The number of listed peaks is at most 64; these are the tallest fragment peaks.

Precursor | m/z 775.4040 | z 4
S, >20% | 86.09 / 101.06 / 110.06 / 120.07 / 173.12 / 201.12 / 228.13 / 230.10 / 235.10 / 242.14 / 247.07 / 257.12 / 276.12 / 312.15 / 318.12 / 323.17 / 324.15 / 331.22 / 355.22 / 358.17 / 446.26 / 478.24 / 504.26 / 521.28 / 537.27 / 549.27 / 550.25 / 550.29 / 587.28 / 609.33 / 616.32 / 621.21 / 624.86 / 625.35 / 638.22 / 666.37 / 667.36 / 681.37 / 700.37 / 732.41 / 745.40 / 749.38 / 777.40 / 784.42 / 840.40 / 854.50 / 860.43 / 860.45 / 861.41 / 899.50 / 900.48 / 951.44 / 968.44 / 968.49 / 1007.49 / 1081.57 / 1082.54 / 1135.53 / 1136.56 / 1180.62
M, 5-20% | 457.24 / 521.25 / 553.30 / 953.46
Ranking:
1. TVPPEPGAPVDFQLLTQQVIQC[Carbamidomethyl]AYDIAK [90%]
Mods: carbamidomethylation on C22 | Calculated monoisotopic mass: 3097.5794 Da | Share of listed intensity explained: 14% | Cleavages seen: 7 of 27 | Protein match: ARF GTPase-activating protein GIT1 (GIT1, Q9Y2X7) | Residues the ladder does not order: T1-V2, P3-A8, P9-Q18, V19-I20, C22-A23, D25-K28
Peaks accounted for: 446.26 = y4 | 609.33 = y5 | 840.40 = y7 | 968.44 = y8 | 1180.62 = y10 | 201.12 = b2 | 749.38 = b8 | 951.44 = y8-NH3

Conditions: Sample origin: Homo sapiens. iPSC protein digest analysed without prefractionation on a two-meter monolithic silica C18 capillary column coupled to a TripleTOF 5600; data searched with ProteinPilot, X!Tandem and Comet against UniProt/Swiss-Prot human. Experimental condition: strain: 414C2 induced pluripotent stem cell line; material: cells. Proteolysis was carried out with trypsin. Acquired on TripleTOF 5600.